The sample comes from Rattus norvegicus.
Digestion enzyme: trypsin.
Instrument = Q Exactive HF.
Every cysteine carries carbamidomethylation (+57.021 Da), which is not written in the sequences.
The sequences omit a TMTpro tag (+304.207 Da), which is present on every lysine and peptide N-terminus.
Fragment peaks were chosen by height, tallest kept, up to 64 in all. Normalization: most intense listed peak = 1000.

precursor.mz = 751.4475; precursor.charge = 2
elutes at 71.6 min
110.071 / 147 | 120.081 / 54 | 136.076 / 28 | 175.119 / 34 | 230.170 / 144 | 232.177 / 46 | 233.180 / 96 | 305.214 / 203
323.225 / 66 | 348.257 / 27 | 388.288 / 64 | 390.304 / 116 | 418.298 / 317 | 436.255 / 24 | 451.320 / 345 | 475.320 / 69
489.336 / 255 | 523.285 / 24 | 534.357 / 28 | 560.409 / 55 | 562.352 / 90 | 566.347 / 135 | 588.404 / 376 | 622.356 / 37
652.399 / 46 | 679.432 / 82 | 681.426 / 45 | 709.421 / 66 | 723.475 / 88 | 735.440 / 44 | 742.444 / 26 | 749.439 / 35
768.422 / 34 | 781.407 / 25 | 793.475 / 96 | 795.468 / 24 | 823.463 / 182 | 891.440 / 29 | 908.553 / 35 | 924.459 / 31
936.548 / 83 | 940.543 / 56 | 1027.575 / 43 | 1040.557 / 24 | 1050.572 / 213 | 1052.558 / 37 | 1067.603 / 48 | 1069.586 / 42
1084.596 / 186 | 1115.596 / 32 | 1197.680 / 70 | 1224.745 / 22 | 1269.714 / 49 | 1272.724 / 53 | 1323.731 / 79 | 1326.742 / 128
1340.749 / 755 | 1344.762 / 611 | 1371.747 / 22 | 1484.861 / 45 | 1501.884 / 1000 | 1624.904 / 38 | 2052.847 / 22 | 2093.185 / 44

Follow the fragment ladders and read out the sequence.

Converting the precursor at m/z 751.4475 (2+) to neutral mass gives 1500.880 Da.

y series, C-terminal residue first, counted from water plus a proton (19.018):
y1 451.320: +432.302 = K(+304.21)
y2 566.347: +115.027 = D
y3 679.432: +113.085 = L/I
y4 793.475: +114.043 = N
y5 940.543: +147.068 = F
y6 1027.575: +87.032 = S
y7 1084.596: +57.021 = G
From the last y ion up to MH+: 417.29 = L/I with the terminal +304.21

b series (read from the N-terminus; start 1.007, a proton):
b1 418.298: +417.291 = L/I with the terminal +304.21
b2 475.320: +57.022 = G
b3 562.352: +87.032 = S
b4 709.421: +147.069 = F
b5 823.463: +114.042 = N
b6 936.548: +113.085 = L/I
Remaining mass between the last b ion and MH+ - H2O: 547.33 = a mass that would fit D + K(+304.21)

LGSFNLDK, calculated mass 1500.880 Da, is the peptide that was matched. The ladders do not distinguish L from I.

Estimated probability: 99%
Fragment assignments: Imm-F (120.081); cleaved tag (305.214); a1 (390.304); b1 (418.298); y1 (451.320); b2 (475.320); a3 (534.357); b3 (562.352); y2 (566.347); y3 (679.432); a4 (681.426); b4 (709.421); p-H2O++ (742.444); y4 (793.475); a5 (795.468); b5 (823.463); a6 (908.553); b6 (936.548); y5 (940.543); y6 (1027.575); y7 (1084.596); p (1501.884)